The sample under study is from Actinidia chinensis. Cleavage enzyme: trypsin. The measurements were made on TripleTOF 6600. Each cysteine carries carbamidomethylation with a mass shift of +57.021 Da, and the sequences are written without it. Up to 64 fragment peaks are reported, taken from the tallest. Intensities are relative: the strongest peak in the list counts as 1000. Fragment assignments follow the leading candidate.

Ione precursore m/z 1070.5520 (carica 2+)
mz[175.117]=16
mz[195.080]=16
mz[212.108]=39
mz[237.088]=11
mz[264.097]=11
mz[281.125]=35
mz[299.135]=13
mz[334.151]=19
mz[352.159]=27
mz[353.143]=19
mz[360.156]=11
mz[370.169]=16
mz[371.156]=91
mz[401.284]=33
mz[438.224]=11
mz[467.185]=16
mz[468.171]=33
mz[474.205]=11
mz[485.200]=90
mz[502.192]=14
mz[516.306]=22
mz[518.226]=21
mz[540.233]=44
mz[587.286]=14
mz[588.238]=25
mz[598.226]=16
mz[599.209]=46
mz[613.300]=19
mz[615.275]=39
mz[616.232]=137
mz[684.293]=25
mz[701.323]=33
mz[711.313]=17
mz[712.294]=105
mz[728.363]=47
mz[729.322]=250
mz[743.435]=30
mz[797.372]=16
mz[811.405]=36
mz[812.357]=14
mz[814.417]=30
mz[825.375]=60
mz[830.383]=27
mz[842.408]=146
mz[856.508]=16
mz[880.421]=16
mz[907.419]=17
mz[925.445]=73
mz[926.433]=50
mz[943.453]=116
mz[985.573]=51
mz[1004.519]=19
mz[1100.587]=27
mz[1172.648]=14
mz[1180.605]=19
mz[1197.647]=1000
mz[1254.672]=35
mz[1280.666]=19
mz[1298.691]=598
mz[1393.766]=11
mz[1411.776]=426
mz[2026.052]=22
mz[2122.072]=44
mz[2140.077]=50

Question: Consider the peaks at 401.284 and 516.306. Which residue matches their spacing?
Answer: Gap of 115.022 observed, consistent with residue mass 115.027 for aspartate (D).

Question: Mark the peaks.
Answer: 175.12 -> y1; 195.08 -> b2-NH3; 281.13 -> b3-H2O; 299.14 -> b3; 352.16 -> b4-H2O; 353.14 -> b4-NH3; 360.16 -> internal DML; 370.17 -> b4; 371.16 -> internal PSAD; 401.28 -> y3; 467.19 -> b5-H2O; 468.17 -> b5-NH3; 485.20 -> b5; 502.19 -> internal PSADM; 516.31 -> y4; 598.23 -> b6-H2O; 599.21 -> b6-NH3; 615.28 -> internal PSADML; 616.23 -> b6; 701.32 -> a7; 711.31 -> b7-H2O; 712.29 -> b7-NH3; 729.32 -> b7; 743.44 -> y6; 825.38 -> b8-NH3; 842.41 -> b8; 856.51 -> y7; 925.45 -> b9-H2O; 926.43 -> b9-NH3; 943.45 -> b9; 985.57 -> y8; 1004.52 -> y18-H2O^2+; 1100.59 -> y9; 1180.61 -> y10-NH3; 1197.65 -> y10; 1280.67 -> y11-H2O; 1298.69 -> y11; 1393.77 -> y12-H2O; 1411.78 -> y12; 2026.05 -> y18; 2140.08 -> prec

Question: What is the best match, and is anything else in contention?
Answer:
1. NPSADMLLTPDELNLDLIR - almost certain

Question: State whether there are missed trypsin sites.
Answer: None.

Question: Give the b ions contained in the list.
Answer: b3, b4, b5, b6, b7, b8 and b9.

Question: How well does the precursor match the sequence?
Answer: Calc. m/z 1070.5514, error +0.6 ppm.